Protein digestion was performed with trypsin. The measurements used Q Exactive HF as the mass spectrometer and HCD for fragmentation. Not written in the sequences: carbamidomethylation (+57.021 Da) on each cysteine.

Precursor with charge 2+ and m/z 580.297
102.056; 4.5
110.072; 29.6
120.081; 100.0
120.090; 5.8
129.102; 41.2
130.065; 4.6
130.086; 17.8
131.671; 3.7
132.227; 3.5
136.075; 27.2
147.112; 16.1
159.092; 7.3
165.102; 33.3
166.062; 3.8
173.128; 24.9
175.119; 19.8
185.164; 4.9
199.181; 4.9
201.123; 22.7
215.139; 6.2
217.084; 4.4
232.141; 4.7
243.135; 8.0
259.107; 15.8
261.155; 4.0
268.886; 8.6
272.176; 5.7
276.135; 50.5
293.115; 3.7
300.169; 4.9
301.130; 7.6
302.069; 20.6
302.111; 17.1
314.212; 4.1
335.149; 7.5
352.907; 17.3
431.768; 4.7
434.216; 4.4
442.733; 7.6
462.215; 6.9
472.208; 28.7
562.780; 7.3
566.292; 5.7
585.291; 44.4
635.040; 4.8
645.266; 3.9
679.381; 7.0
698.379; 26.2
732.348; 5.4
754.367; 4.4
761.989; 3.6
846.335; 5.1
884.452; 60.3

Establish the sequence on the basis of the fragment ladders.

At charge 2+, a precursor m/z of 580.297 gives a neutral mass of 1158.579 Da.

From a start of water plus a proton (19.018), the y ions read from the C-terminal end:
y1 175.119: +156.101 = R
y2 335.149: +160.030 = C(+57.02)
y3 472.208: +137.059 = H
y4 585.291: +113.083 = L/I
y5 698.379: +113.088 = L/I
y6 884.452: +186.073 = W
The last y ion falls 275.13 short of MH+, which corresponds to a gap that may be F + Q, or K + M(+15.99) (this step gives no order)

b-ion series, N-terminus onward, starting at 1.007 (a proton):
b2 276.135: +275.128 = a gap that may be F + Q, or K + M(+15.99) (this step gives no order)
b3 462.215: +186.080 = W

Putting the steps together: (275.128 Da)WLLHCR. This is not a full sequence. Read L as L or I.

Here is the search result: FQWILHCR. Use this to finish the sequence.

275.128 = FQ (calculated 275.127)
Total: 1158.576 Da calculated, 1158.579 Da from the precursor.

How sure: very high, 99%
Ions assigned:
imm. H 110.072
imm. F 120.081
imm. W 159.092
y1+ 175.119
b2-NH3+ 259.107
int. WI-CO 272.176
b2+ 276.135
int. WI 300.169
y2+ 335.149
a3+ 434.216
y6++ 442.733
b3+ 462.215
y3+ 472.208
y4+ 585.291
y5+ 698.379
y6+ 884.452